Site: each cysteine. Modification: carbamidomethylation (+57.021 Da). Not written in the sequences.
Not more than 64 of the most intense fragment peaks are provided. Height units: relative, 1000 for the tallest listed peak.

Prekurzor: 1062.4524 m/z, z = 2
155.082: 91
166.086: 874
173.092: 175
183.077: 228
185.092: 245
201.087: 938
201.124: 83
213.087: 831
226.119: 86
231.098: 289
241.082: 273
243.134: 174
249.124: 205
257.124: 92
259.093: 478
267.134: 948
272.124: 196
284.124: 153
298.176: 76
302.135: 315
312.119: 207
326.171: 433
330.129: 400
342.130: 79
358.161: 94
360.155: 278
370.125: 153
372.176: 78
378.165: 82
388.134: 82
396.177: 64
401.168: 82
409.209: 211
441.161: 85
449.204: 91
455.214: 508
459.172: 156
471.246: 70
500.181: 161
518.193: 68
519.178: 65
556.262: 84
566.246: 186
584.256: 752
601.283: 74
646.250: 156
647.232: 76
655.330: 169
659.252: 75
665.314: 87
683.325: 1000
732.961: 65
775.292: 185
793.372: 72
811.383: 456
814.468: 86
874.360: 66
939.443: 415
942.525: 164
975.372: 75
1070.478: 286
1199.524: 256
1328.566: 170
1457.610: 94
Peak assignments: 166.086 -> y1; 267.134 -> y2; 396.177 -> y3; 213.087 -> b2; 326.171 -> b3; 455.214 -> b4; 584.256 -> b5; 683.325 -> b6; 811.383 -> b7; 939.443 -> b8; 1070.478 -> b9; 1199.524 -> b10; 1328.566 -> b11; 1457.610 -> b12; 249.124 -> y2-H2O; 378.165 -> y3-H2O; 449.204 -> y4-H2O; 566.246 -> b5-H2O; 665.314 -> b6-H2O; 793.372 -> b7-H2O; 185.092 -> a2; 298.176 -> a3; 556.262 -> a5; 655.330 -> a6; 173.092 -> int(EA-CO); 183.077 -> int(EA-H2O); 201.087 -> int(EA); 231.098 -> int(ET); 241.082 -> int(EE-H2O); 243.134 -> int(IE); 257.124 -> int(QQ); 259.093 -> int(EE); 272.124 -> int(AEA); 284.124 -> int(AET-H2O); 302.135 -> int(AET); 312.119 -> int(EEA-H2O); 330.129 -> int(EEA); 358.161 -> int(DIE); 370.125 -> int(EEE-H2O); 372.176 -> int(IEE); 388.134 -> int(EEE); 401.168 -> int(EAEA); 459.172 -> int(EEEA); 471.246 -> int(IEEV); 518.193 -> int(QMEE); 519.178 -> int(MEEE)
Putative peptide: PDIEEVQQMEEEAEAETF
Match confidence: confident, 99%
Elemental formula: C89H134N20O38S
Precursor mass error: +0.7 ppm
Intensity explained: 86%
Cleavages seen: 14 of 17
Order not fixed by the main ion series: P1-D2, A13-A15

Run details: Proteolytic enzyme: trypsin. Data were collected on Q Exactive.